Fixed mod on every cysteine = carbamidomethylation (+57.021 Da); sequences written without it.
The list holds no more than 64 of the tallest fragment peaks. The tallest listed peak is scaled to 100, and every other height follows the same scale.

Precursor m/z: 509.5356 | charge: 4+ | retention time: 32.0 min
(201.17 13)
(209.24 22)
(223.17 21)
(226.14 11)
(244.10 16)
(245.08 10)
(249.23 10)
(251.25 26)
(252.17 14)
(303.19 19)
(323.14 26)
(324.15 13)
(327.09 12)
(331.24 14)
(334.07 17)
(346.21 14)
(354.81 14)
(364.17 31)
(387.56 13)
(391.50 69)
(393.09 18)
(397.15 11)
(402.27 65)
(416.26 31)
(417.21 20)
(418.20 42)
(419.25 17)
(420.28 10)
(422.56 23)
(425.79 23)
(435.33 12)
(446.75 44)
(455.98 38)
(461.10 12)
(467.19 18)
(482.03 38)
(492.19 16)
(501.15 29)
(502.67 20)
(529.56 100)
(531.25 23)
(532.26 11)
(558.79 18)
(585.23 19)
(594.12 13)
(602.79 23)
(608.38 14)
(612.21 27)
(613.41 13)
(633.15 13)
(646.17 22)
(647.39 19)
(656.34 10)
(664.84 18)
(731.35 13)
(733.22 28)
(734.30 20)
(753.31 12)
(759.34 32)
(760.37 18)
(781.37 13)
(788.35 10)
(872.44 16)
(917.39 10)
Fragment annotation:
- y(3)+, 331.24
- y(4)+, 418.20
- y(5)+, 531.25
- y(6)+, 646.17
- y(7)+, 733.22
- b(3)+, 364.17
- b(4)+, 501.15
- b(10)+++, 402.27
- b(3)-H2O+, 346.21
- a(2)+, 223.17
- b(4)++ or b(2)+, 251.25
- y(5)+ isotope, 532.26
Peptide: HILHPLLHQNVSDISGVR 99%
Elemental formula: C90H147N29O25
Monoisotopic mass: 2034.1123 Da
Precursor mass error: +0.5 ppm
Intensity explained: 23%
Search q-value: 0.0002
Organism: Bacillus subtilis
Measured neutral mass: 2034.113 Da
Residues whose order the peaks leave open: H1-L3, P5-N10, G16-R18

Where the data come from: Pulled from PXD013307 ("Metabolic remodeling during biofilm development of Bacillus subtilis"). Organism: Bacillus subtilis subsp. subtilis NCIB 3610 = ATCC 6051 = DSM 10. Conditions of this sample: strain: NCIB 3610; material: pellicle biofilm cells; time: 28 h. The proteins had been digested by trypsin. Spectra were acquired by HCD fragmentation. Expect fragment mass errors of up to 0.5 m/z.